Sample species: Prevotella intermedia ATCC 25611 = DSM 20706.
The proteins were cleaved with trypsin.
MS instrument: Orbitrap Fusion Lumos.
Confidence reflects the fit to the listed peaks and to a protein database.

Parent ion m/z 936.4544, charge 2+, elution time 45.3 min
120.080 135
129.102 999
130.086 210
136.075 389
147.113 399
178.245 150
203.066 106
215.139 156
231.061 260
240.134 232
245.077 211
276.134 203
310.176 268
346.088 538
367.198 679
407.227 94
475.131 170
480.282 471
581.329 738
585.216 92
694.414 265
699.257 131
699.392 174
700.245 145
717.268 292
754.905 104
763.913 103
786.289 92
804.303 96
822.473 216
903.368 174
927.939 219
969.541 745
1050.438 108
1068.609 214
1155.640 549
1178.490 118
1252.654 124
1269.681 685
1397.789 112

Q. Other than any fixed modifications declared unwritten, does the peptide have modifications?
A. No, there is none to report.

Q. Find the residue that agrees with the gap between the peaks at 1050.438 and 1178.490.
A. Difference 128.052, in line with glutamine (Q) (residue mass 128.059).

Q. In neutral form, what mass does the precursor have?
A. By the relation M = (m/z − 1.00728) × 2, M is 1870.894 Da.

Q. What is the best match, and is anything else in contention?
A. DDDEKNSVFQITLGYK (prob. 0.99)

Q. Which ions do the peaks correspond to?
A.
| m/z | ion |
|---|---|
| 147.113 | y1 |
| 310.176 | y2 |
| 367.198 | y3 |
| 480.282 | y4 |
| 581.329 | y5 |
| 694.414 | y6 |
| 822.473 | y7 |
| 969.541 | y8 |
| 1068.609 | y9 |
| 1155.640 | y10 |
| 1269.681 | y11 |
| 1397.789 | y12 |
| 699.392 | y12(2+) |
| 763.913 | y13(2+) |
| 231.061 | b2 |
| 346.088 | b3 |
| 475.131 | b4 |
| 717.268 | b6 |
| 804.303 | b7 |
| 903.368 | b8 |
| 1050.438 | b9 |
| 1178.490 | b10 |
| 129.102 | y1-H2O |
| 130.086 | y1-NH3 |
| 1252.654 | y11-NH3 |
| 754.905 | y13-H2O(2+) |
| 585.216 | b5-H2O |
| 699.257 | b6-H2O |
| 700.245 | b6-NH3 |
| 786.289 | b7-H2O |
| 203.066 | a2 |
| 927.939 | p-NH3(2+) |
| 215.139 | int. IT |
| 245.077 | int. DE |
| 276.134 | int. FQ |
| 120.080 | imm F |
| 136.075 | imm Y |

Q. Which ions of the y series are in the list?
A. y1, y2, y3, y4, y5, y6, y7, y8, y9, y10, y11, y12 and y13.

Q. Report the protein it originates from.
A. Outer membrane protein beta-barrel domain-containing protein (CTI18_09685, A0A2G8I6R5), residues 182 to 197 (other genes whose proteins hold it: 5).

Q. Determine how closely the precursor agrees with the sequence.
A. Computed m/z 936.4547, giving -0.3 ppm error.